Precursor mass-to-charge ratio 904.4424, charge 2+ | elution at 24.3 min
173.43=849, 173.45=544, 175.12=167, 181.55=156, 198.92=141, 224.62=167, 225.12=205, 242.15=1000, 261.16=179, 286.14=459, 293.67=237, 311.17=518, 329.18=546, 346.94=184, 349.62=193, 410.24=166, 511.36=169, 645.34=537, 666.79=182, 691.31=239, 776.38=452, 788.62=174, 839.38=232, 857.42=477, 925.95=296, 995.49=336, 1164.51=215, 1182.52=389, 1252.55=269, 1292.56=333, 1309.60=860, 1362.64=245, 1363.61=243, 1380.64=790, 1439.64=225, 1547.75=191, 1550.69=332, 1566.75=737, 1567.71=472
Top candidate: LQSVAGAYWRGDENNK
Estimated probability: 90%
Molecular formula: C78H118N24O26; Calculated monoisotopic mass: 1806.8649 Da; Precursor mass error: +3.0 ppm; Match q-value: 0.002; Protein's organism: Clostridioides difficile; Stretches of unproven order: L1-Q2, A7-N14, N15-K16
Peak labels: 242.15 is b2+; 1309.60 is y11+; 1380.64 is y12+; 1566.75 is y14+; 329.18 is b3+; 311.17 is b3-H2O+; 1292.56 is y11-NH3+; 1252.55 is y10+; 1362.64 is y12-H2O+; 1363.61 is y12-NH3+; 839.38 is y15-NH3++; 1164.51 is y9-NH3+; 225.12 is b2-NH3+; 1547.75 is b14+; 261.16 is y2+; 410.24 is b4-H2O+

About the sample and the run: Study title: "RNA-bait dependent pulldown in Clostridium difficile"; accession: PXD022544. The sample is from Clostridioides difficile 630. Recorded for this sample: strain: 630; material: cell lysate; extract: RNA-bait pull-down eluate (streptavidin beads). The proteins underwent trypsin digestion. Acquisition: HCD on Orbitrap Fusion.